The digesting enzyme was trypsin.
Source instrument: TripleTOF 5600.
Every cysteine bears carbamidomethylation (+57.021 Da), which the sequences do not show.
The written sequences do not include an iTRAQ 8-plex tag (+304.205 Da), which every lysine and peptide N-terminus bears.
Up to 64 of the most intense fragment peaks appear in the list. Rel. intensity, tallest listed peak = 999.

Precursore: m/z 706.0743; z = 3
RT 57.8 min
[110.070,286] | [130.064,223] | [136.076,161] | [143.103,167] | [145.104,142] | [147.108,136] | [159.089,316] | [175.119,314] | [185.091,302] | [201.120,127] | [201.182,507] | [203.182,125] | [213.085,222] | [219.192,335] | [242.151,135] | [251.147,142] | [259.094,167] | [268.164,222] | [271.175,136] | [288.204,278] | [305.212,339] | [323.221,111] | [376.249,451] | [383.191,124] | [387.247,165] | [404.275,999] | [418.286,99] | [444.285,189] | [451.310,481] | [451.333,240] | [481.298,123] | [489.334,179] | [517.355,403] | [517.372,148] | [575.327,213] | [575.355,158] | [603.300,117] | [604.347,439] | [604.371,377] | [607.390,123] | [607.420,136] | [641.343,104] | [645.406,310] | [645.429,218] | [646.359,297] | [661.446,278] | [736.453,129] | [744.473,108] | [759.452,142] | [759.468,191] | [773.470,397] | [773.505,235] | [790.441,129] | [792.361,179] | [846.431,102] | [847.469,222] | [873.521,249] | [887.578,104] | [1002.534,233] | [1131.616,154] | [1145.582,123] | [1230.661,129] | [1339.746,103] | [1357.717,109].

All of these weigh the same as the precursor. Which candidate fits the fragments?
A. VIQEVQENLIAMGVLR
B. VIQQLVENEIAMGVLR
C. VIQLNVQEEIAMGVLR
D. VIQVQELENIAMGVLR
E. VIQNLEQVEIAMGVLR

Option B. Matched b and y ions by option: 10 for A, 12 for B, 10 for C, 10 for D and 10 for E.

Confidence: 0.99
Annotated peaks: y1 175.12, y2 288.20, y4 444.29, y5 575.33, y6 646.36, y7 759.45, y9 1002.53, y11 1230.66, b1 404.28, b2 517.37, b3 645.43, b4 773.47, y2-NH3 271.18, b9-H2O 1339.75, whole tag 305.21